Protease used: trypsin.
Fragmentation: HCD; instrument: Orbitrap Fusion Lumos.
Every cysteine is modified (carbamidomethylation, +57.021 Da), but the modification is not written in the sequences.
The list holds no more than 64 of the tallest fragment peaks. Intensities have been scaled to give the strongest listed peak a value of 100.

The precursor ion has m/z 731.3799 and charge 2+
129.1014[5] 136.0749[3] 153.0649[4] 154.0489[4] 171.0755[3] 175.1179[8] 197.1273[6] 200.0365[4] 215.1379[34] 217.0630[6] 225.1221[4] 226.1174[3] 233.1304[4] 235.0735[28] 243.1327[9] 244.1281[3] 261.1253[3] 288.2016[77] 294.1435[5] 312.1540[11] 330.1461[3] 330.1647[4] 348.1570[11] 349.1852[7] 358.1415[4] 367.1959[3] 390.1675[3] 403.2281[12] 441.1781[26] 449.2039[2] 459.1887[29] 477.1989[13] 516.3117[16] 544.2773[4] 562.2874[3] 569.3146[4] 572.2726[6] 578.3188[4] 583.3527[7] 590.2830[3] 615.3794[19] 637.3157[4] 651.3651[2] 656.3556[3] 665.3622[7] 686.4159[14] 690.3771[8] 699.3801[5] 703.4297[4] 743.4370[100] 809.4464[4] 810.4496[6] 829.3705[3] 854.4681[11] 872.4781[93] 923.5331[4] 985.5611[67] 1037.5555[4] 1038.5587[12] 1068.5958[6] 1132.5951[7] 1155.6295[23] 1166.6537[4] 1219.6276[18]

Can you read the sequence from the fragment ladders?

The precursor's neutral mass is 1460.745 Da, given m/z 731.3799 and charge 2+.

y series, C-terminal residue first, counted from water plus a proton (19.018):
y1 175.1179: +156.1001 = R
y2 288.2016: +113.0837 = L/I
y3 403.2281: +115.0265 = D
y4 516.3117: +113.0836 = L/I
y5 615.3794: +99.0677 = V
y6 686.4159: +71.0365 = A
y7 743.4370: +57.0211 = G
y8 872.4781: +129.0411 = E
y9 985.5611: +113.0830 = L/I
y10 1132.5951: +147.0340 = M(+15.99)
y11 1219.6276: +87.0325 = S
Remaining mass between the last y ion and MH+: 242.12 = a gap (could be E + L/I, or K + N, in either order)

Beginning at a proton (1.007), read the b ions from the N-terminus:
b2 243.1327: +242.1254 = a gap (could be E + L/I, or K + N, in either order)
b3 330.1647: +87.0320 = S
b4 477.1989: +147.0342 = M(+15.99)
b5 590.2830: +113.0841 = L/I

Partial sequence: (242.1254 Da)SM[Oxidation]LEGAVLDLR. Any L could be I.

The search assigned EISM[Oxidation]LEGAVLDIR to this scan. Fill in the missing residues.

242.1254 = EI (calculated 242.127)
Its calculated mass is 1460.754 Da, and the precursor gives 1460.745.

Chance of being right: 99%
Peak annotations: 175.1179 -> y1, 215.1379 -> a2, 217.0630 -> SM[Oxidation]-H2O internal, 225.1221 -> b2-H2O, 233.1304 -> M[Oxidation]L-CO internal, 235.0735 -> SM[Oxidation] internal, 243.1327 -> b2, 261.1253 -> M[Oxidation]L internal, 288.2016 -> y2, 312.1540 -> b3-H2O, 330.1461 -> ISM[Oxidation]-H2O internal, 330.1647 -> b3, 348.1570 -> ISM[Oxidation] internal, 390.1675 -> M[Oxidation]LE internal, 403.2281 -> y3, 449.2039 -> a4, 459.1887 -> b4-H2O, 477.1989 -> b4, 516.3117 -> y4, 562.2874 -> a5, 572.2726 -> b5-H2O, 590.2830 -> b5, 615.3794 -> y5, 686.4159 -> y6, 699.3801 -> parent-CH4SO^2, 743.4370 -> y7, 829.3705 -> b8-H2O, 854.4681 -> y8-H2O, 872.4781 -> y8, 985.5611 -> y9, 1068.5958 -> y10-CH4SO, 1132.5951 -> y10, 1155.6295 -> y11-CH4SO, 1219.6276 -> y11